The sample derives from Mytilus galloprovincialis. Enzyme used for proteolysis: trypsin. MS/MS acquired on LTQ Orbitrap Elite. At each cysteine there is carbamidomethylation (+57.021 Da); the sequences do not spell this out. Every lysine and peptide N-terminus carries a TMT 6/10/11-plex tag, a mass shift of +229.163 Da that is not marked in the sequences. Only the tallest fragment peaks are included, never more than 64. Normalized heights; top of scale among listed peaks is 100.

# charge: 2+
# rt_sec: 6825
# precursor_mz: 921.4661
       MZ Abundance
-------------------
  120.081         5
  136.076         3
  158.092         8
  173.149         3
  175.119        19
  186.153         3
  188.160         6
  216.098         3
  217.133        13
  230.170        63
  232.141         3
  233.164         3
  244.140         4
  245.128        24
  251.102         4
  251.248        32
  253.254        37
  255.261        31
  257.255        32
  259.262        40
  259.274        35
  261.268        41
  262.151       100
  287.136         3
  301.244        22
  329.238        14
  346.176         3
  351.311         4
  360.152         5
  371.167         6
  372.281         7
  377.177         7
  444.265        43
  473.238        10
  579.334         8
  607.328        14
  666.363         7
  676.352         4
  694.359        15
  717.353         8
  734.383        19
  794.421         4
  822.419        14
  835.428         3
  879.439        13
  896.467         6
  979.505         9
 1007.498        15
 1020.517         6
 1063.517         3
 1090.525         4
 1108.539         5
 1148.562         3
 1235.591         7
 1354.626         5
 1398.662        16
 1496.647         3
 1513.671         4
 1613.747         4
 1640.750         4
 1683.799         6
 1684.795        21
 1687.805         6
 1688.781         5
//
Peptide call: VDYSQGQTPFIDSR (prob. 99%)
PTMs: only the fixed ones
Molecular formula: C78[13C]4H125N20[15N]O27
Precursor error: +1.0 ppm
Explained intensity: 60%
Bonds covered: 11 of 13
Protein's organism: Mytilus galloprovincialis
Residues the ladder does not order: P9-I11
Fragment assignments:
| m/z | ion |
|---|---|
| 120.08 | immonium F |
| 136.08 | immonium Y |
| 158.09 | y1-NH3+ |
| 175.12 | y1+ |
| 216.10 | internal SQ |
| 217.13 | internal PF-CO |
| 230.17 | tag ion |
| 244.14 | y2-H2O+ |
| 245.13 | internal PF |
| 251.10 | internal YS |
| 262.15 | y2+ |
| 287.14 | internal GQT |
| 301.24 | a1+ |
| 329.24 | b1+ |
| 346.18 | internal TPF |
| 360.15 | y3-NH3+ |
| 377.18 | y3+ |
| 444.27 | b2+ |
| 473.24 | y4-NH3+ |
| 579.33 | a3+ |
| 607.33 | b3+ |
| 666.36 | a4+ |
| 676.35 | b4-H2O+ |
| 694.36 | b4+ |
| 717.35 | y6-NH3+ |
| 734.38 | y6+ |
| 794.42 | a5+ |
| 822.42 | b5+ |
| 835.43 | y7+ |
| 879.44 | b6+ |
| 979.51 | a7+ |
| 1007.50 | b7+ |
| 1020.52 | y9+ |
| 1090.53 | b8-H2O+ |
| 1108.54 | b8+ |
| 1148.56 | y10+ |
| 1235.59 | y11+ |
| 1398.66 | y12+ |